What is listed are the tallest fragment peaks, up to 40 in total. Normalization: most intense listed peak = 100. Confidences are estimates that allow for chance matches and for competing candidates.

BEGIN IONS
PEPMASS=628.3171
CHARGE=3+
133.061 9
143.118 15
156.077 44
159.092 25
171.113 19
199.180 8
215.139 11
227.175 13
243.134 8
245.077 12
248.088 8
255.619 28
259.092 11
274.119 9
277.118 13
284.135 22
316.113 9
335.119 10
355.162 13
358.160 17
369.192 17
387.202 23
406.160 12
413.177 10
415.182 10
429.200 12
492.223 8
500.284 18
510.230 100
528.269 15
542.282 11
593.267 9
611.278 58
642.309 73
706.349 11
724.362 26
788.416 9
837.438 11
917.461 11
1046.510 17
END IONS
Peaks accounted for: 156.08 = y1 +H, 284.14 = y3 +GA, 413.18 = y4 +E, 510.23 = y5 +P, 255.62 = y5^2, 611.28 = y6 +T, 724.36 = y7 +L, 837.44 = y8 +L, 171.11 = b2 +VA, 415.18 = b4 +DE, 528.27 = b5 +L, 788.42 = b7 +LF, 917.46 = b8 +E, 1046.51 = b9 +E, 492.22 = y5-H2O, 593.27 = y6-H2O, 706.35 = y7-H2O, 143.12 = a2, 199.18 = LL-CO internal, 215.14 = LT internal, 227.18 = LL internal, 243.13 = EL internal, 245.08 = DE internal, 259.09 = EE internal, 277.12 = FE internal, 316.11 = ADE internal, 355.16 = PEGA internal, 358.16 = DEL internal, 406.16 = FEE internal, 429.20 = ADEL internal
Best match: VADELLFEELLTPEGAH 99%
PTMs: none
Molecular formula: C85H131N19O29
Monoisotopic mass: 1881.9360 Da
Error: -3.5 ppm
Cleavages seen: 12 of 16
Precursor neutral mass: 1881.929 Da

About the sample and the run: Sample source (organism): Mus musculus. Peptides were produced with trypsin as the protease. Acquisition was done on Q Exactive.